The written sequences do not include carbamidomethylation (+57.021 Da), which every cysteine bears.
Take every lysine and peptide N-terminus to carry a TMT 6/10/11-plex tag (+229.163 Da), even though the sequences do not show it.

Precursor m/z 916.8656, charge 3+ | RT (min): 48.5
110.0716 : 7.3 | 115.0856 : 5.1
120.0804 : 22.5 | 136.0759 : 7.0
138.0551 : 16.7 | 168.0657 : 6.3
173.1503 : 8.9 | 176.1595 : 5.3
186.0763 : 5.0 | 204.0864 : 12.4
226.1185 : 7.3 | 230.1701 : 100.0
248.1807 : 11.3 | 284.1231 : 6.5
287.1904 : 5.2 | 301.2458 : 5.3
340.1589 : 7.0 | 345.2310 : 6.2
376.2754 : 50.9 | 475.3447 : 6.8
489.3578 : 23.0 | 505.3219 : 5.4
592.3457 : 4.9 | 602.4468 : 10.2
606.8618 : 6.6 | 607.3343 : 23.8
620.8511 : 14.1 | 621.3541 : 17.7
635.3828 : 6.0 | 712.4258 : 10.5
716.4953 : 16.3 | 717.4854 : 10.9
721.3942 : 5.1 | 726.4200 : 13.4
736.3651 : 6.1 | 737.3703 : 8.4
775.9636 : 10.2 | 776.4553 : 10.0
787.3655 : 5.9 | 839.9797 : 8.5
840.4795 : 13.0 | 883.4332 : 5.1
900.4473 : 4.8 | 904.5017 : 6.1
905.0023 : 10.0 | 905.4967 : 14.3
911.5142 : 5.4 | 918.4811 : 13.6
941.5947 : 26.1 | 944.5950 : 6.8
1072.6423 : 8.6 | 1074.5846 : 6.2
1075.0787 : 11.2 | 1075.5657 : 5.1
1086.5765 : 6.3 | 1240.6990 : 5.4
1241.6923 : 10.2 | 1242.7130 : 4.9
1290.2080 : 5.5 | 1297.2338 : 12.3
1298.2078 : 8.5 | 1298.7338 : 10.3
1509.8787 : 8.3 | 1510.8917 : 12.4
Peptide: no peptide assigned

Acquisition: Sampled organism(s): Homo sapiens. The sample: material: vitreous humor. Enzyme used for proteolysis: trypsin. Note that the data were acquired on Orbitrap Exploris 480 with HCD fragmentation.